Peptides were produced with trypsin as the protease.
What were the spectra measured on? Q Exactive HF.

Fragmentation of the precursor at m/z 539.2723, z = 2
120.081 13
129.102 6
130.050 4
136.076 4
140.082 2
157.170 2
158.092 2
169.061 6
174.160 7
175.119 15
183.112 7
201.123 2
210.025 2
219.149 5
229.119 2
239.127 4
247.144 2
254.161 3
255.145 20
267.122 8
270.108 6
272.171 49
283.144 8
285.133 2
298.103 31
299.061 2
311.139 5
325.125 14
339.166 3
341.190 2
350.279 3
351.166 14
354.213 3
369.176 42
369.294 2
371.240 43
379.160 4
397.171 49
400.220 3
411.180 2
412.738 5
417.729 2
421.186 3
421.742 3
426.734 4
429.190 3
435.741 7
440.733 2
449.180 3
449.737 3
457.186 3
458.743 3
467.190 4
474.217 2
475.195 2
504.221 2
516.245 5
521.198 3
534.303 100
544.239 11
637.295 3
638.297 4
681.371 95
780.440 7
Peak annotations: y1 175.119; y2 272.171; y3 371.240; y4 534.303; y5 681.371; y5(2+) 341.190; y6 780.440; b2 169.061; b3 298.103; b4 397.171; b5 544.239; y1-17 158.092; y2-18 254.161; y2-17 255.145; y3-17 354.213; b4-18 379.160; a3 270.108; a4 369.176; a5 516.245; int. EV-28 201.123; int. VF-28 219.149; int. EV 229.119; int. VF 247.144; int. FY-28 283.144; int. FY 311.139; immonium F 120.081; immonium Y 136.076
Candidate peptides:
  (-17.03)-QGEVFYVPR, near certain, 99%
Modified residues: cyclisation to pyroglutamate on the N-terminus | Elemental formula: C51H72N12O14 | Calculated mass: 1076.5291 Da | Explained intensity: 78% | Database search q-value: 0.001 | Observed mass: 1076.530 Da | Residues the ladder does not order: Q1-G2